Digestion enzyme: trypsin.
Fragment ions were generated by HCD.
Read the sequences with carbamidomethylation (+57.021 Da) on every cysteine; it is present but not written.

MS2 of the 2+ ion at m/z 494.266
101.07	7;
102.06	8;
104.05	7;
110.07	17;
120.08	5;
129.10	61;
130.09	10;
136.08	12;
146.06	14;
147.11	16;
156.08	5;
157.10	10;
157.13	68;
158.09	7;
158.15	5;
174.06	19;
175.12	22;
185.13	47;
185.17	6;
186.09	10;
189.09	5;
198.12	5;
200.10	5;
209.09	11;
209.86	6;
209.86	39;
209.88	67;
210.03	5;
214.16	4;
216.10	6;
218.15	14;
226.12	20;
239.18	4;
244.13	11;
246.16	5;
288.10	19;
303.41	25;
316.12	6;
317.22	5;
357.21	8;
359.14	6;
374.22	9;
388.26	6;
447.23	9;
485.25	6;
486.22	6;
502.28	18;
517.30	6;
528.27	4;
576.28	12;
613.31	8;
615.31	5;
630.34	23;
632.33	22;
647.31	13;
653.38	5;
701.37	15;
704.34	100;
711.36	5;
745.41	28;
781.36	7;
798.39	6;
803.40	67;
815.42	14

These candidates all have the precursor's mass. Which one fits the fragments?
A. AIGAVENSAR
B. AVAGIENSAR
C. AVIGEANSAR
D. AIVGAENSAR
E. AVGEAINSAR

D, which is AIVGAENSAR. Counting the matched b and y ions gives 6 for A, 4 for B, 5 for C, 8 for D and 3 for E.

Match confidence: near certain, 99%
Ions assigned: 102.06 (imm E); 157.13 (a(2)); 158.09 (y(1)-NH3); 175.12 (y(1)); 185.13 (b(2)); 246.16 (y(2)); 447.23 (y(4)); 576.28 (y(5)); 647.31 (y(6)); 704.34 (y(7)); 803.40 (y(8))
Probable second peptide in the scan: DKIDEAVAK (2+, m/z 494.77): 147.11 (y(1)); 218.15 (y(2)); 244.13 (b(2)); 317.22 (y(3)); 357.21 (b(3)); 388.26 (y(4)); 517.30 (y(5)); 632.33 (y(6)); 745.41 (y(7))